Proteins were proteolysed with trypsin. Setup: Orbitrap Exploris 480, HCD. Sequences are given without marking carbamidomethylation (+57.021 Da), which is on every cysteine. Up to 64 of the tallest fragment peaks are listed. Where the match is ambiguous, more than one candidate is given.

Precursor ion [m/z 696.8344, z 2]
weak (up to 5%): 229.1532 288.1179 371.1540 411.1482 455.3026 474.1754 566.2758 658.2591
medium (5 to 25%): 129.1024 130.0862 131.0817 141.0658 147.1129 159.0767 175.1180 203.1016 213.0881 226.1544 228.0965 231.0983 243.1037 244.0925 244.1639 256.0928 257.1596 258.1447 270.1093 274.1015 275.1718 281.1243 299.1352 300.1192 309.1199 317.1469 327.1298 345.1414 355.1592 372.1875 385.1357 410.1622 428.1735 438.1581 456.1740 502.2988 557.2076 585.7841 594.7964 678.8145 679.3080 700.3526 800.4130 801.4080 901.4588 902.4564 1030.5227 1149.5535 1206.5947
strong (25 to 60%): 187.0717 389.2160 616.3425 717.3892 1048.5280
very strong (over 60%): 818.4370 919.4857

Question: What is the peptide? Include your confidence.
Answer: ADGTETTTNLNQK
Assignment confidence: secure
Other possibilities: none

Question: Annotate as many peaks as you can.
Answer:
  147.11 y1
  275.17 y2
  389.22 y3
  502.30 y4
  616.34 y5
  717.39 y6
  818.44 y7
  919.49 y8
  1048.53 y9
  1206.59 y11
  187.07 b2
  244.09 b3
  345.14 b4
  129.10 y1-H2O
  130.09 y1-NH3
  257.16 y2-H2O
  258.14 y2-NH3
  372.19 y3-NH3
  801.41 y7-NH3
  902.46 y8-NH3
  1030.52 y9-H2O
  594.80 y11-H2O++
  327.13 b4-H2O
  456.17 b5-H2O
  159.08 a2
  317.15 a4
  203.10 TT internal
  213.09 TE-H2O internal
  231.10 TE internal
  256.09 DGT-H2O internal
  270.11 GTE-H2O internal
  274.10 DGT internal
  288.12 GTE internal